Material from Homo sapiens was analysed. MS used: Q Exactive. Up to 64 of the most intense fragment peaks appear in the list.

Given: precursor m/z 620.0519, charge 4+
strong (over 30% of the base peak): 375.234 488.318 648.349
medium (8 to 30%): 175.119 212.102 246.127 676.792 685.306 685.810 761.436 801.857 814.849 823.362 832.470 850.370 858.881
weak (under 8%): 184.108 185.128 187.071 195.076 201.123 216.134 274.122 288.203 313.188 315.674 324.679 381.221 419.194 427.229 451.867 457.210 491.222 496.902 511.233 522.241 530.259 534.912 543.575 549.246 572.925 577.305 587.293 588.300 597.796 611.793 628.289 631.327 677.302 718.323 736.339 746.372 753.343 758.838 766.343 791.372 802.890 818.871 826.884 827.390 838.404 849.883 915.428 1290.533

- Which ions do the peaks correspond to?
  175.119 (y1), 184.108 (a2), 185.128 (int AI), 195.076 (b2-NH3), 201.123 (int LS), 212.102 (b2), 216.134 (int SK), 246.127 (int IC(+57.02)-CO), 274.122 (int IC(+57.02)), 288.203 (y2), 313.188 (int PSK), 315.674 (y5-H2O++), 324.679 (y5++), 375.234 (y3), 381.221 (y6++), 427.229 (b4), 457.210 (b11+++), 488.318 (y4), 530.259 (b9++), 549.246 (b13+++), 572.925 (b14+++), 611.793 (b10++), 631.327 (y5-NH3), 648.349 (y5), 676.792 (b11-NH3++), 677.302 (b11-NH3++ M+1), 685.306 (b11++), 685.810 (b11++ M+1), 758.838 (b12++), 761.436 (y6), 791.372 (b7-NH3), 814.849 (b13-NH3++), 823.362 (b13++), 826.884 (y13-NH3++), 827.390 (y13-NH3++ M+1), 832.470 (y7), 849.883 (b14-H2O++), 850.370 (b14-NH3++), 858.881 (b14++), 915.428 (b15++)

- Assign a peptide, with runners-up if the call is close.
  - NPSKPHFNHYM(+15.99)FEAIC(+57.02)LSIR: 0.99

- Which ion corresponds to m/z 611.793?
  m/z 611.793 is identified as b10++, representing the first 10 residues (NPSKPHFNHY), charge 2+.